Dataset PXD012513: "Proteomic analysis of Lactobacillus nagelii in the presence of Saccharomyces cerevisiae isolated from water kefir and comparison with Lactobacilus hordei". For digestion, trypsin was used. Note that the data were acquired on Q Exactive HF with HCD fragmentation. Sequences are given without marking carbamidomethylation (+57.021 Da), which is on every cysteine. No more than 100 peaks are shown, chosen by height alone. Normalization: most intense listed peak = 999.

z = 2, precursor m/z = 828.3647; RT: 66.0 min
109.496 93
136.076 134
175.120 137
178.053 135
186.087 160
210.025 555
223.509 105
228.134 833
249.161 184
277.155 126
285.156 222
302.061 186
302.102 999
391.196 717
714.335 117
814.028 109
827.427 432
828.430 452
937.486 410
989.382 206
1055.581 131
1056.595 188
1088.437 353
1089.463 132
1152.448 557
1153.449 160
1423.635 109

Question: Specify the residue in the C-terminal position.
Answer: R (arginine).

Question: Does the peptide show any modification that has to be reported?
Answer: Yes. To be listed: oxidation on M11.

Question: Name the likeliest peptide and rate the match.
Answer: LNYIYCDTGAM(ox)YR 99%

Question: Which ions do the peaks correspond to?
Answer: 136.076 -> imm(Y), 175.120 -> y1, 228.134 -> b2, 391.196 -> b3, 714.335 -> y6, 989.382 -> y8, 1152.448 -> y9, 1153.449 -> y9 M+1

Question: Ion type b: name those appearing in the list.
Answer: b2 and b3.

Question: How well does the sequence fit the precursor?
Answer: We calculate m/z 828.3633, so the error is +1.7 ppm.

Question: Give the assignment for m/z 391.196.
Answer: mz=391.196; ion=b3; description=the first 3 residues (LNY), charge 1+